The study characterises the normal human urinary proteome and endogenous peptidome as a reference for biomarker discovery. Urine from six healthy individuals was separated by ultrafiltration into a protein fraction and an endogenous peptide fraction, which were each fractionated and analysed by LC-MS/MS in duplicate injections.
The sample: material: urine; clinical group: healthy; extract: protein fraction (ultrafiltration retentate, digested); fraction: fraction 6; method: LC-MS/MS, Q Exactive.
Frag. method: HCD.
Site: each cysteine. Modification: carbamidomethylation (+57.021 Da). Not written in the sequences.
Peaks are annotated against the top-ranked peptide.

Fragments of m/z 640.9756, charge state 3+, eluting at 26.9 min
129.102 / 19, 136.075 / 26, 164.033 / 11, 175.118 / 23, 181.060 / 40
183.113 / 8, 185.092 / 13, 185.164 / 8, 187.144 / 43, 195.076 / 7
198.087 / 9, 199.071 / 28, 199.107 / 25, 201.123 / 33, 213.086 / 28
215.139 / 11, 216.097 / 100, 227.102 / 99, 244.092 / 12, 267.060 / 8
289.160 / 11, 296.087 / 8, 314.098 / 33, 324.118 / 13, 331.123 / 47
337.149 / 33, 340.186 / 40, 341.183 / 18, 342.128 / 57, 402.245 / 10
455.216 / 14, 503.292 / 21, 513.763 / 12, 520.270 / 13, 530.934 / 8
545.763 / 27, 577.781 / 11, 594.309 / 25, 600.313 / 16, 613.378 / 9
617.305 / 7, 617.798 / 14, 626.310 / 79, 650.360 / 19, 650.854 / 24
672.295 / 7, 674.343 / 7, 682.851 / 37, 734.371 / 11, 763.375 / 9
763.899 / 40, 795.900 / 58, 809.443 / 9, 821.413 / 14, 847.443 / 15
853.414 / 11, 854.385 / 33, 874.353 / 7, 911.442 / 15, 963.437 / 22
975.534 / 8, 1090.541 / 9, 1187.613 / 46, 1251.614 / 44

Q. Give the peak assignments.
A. 175.118 is y1, 289.160 is y2, 402.245 is y3, 503.292 is y4, 650.360 is y5, 911.442 is y7, 520.270 is y8++, 577.781 is y9++, 1251.614 is y10, 626.310 is y10++, 682.851 is y11++, 795.900 is y13++, 530.934 is y13+++, 853.414 is y14++, 216.097 is b2, 331.123 is b3, 847.443 is y7-CH4SO, 975.534 is y8-CH4SO, 1187.613 is y10-CH4SO, 594.309 is y10-CH4SO++, 617.305 is y10-H2O++, 617.798 is y10-NH3++, 650.854 is y11-CH4SO++, 674.343 is y11-NH3++, 763.899 is y13-CH4SO++, 821.413 is y14-CH4SO++, 198.087 is b2-H2O, 199.071 is b2-NH3, 314.098 is b3-NH3, 324.118 is internal DPE-H2O, 340.186 is internal PEL, 341.183 is internal PDK, 342.128 is internal DPE, 455.216 is internal DPEL

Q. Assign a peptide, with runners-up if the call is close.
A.
#1 SQDPELPDKNM[Oxidation]FTINR: 0.99